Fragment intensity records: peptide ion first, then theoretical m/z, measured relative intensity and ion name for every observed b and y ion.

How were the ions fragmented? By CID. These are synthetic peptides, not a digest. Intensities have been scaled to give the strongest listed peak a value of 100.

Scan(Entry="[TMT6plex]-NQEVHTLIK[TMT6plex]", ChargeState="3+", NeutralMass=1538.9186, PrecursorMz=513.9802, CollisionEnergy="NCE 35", mz_array=[840.550,837.442,703.492,700.383,602.444,601.314,582.832,526.290,489.360,472.272,470.313,420.779,419.224,376.276,344.213], intensity_array=[2,4,55,61,75,81,24,25,76,9,100,18,62,55,2], ann=["y5","b5","y4","b4","y3","b3","b8++","b7++","y2","b2","y6++","y5++","b5++","y1","b1"])

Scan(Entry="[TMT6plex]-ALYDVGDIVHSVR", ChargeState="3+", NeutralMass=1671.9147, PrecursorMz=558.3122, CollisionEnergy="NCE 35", mz_array=[1175.651,1076.583,963.498,882.479,848.472,825.458,791.450,749.909,710.431,700.375,692.382,686.865,656.859,597.347,577.355,548.791,498.278,491.277,441.743,414.291,413.233,361.219,355.719,301.207,299.177,274.187,249.643,175.119], intensity_array=[8,11,47,18,6,8,14,4,9,5,100,1,21,58,8,8,73,92,27,7,10,29,16,3,9,3,16,3], ann=["b9","b8","b7","y8","b6","y7","b5","b12++","y6","b11++","b4","y12++","b10++","y5","b3","y10++","y4","y9++","y8++","b2","y7++","y3","y6++","b1","y5++","y2","y4++","y1"])

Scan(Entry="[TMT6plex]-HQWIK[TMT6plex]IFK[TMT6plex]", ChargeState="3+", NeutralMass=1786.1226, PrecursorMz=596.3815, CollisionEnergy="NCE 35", mz_array=[1292.849,1264.793,1106.770,993.686,794.451,710.958,706.434,681.367,646.928,636.428,632.900,576.358,553.889,523.344,497.347,495.288,397.729,376.276,367.229,341.187,248.147,188.642], intensity_array=[5,3,4,5,14,100,22,12,73,28,40,57,48,38,42,25,1,19,32,4,3,4], ann=["y6","b6","y5","y4","b4","y7++","b7++","b3","y6++","y3","b6++","b5++","y5++","y2","y4++","b2","b4++","y1","b1","b3++","b2++","y1++"])

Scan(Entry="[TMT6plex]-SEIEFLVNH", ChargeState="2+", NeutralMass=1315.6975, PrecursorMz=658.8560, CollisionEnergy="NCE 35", mz_array=[1161.635,1047.592,948.524,871.467,835.440,758.383,688.371,629.341,559.329,482.272,446.245,369.188,270.120], intensity_array=[63,100,65,3,42,2,29,14,16,6,9,10,24], ann=["b8","b7","b6","y7","b5","y6","b4","y5","b3","y4","b2","y3","y2"])

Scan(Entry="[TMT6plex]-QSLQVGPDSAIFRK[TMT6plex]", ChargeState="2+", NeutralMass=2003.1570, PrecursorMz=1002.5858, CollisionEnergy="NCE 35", mz_array=[1646.943,1628.896,1559.911,1472.795,1446.827,1325.726,1318.768,1219.700,1212.642,1162.678,1141.605,1065.625,1054.573,950.598,939.546,863.566,842.493,823.975,814.952,792.529,785.472,780.459,723.917,686.403,679.445,659.888,610.353,558.345,533.316,532.377,445.261,376.276,358.229], intensity_array=[15,15,2,3,4,4,18,51,2,11,4,2,58,100,13,4,20,18,13,7,31,1,2,56,8,2,4,13,2,3,13,23,8], ann=["y13","b13","y12","b12","y11","b11","y10","y9","b10","y8","b9","y7","b8","y6","b7","y5","b6","y13++","b13++","y4","b5","y12++","y11++","b4","y3","y10++","y9++","b3","y7++","y2","b2","y1","b1"])

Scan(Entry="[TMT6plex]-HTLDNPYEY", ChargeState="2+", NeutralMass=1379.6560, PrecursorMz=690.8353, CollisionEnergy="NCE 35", mz_array=[1070.547,810.431,696.388,600.298,581.361,571.240,535.777,454.245,405.719,367.229,311.124], intensity_array=[9,28,6,100,3,10,16,17,7,1,1], ann=["b7","b5","b4","b8++","b3","y4","b7++","b6++","b5++","b1","y2"])

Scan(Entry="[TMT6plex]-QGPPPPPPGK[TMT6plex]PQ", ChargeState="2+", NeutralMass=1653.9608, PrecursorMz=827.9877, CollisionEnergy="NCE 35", mz_array=[1411.846,1297.747,1240.725,1143.672,1054.588,1046.620,997.567,949.567,900.514,852.514,803.461,755.461,754.953,706.409,658.409,649.377,620.866,609.356,601.387,572.340,523.813,512.303,475.287,426.761,415.250,358.229], intensity_array=[3,15,10,18,8,28,3,28,4,18,6,20,7,100,3,1,9,9,2,8,14,12,7,7,20,18], ann=["b10","y11","y10","y9","b9","y8","b8","y7","b7","y6","b6","y5","b11++","b5","y4","y11++","y10++","b4","y3","y9++","y8++","b3","y7++","y6++","b2","b1"])

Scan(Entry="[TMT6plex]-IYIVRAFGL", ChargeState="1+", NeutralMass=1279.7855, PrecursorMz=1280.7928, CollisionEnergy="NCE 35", mz_array=[1149.698,1092.677,945.608,938.546,874.571,775.482,718.470,662.398,619.402,563.330,506.318], intensity_array=[48,19,17,14,77,7,89,8,100,7,71], ann=["b8","b7","b6","y8","b5","y7","b4","y6","b3","y5","b2"])

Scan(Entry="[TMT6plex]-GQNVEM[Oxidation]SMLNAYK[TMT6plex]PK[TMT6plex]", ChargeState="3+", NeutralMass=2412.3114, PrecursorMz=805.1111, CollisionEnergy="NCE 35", mz_array=[971.002,757.404,473.328], intensity_array=[80,20,100], ann=["b13++","b5","y2"])

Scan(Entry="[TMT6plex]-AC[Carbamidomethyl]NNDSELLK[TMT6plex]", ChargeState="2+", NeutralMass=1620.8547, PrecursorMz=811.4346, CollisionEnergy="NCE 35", mz_array=[1321.662,1246.594,1161.631,1133.509,1047.588,1020.425,933.545,891.383,818.518,804.351,731.486,689.324,661.335,602.444,575.281,524.298,489.360,461.238,376.276,301.207], intensity_array=[10,32,9,25,9,39,13,11,67,100,7,13,10,54,13,1,31,9,60,12], ann=["y9","b9","y8","b8","y7","b7","y6","b6","y5","b5","y4","b4","y9++","y3","b3","y7++","y2","b2","y1","b1"])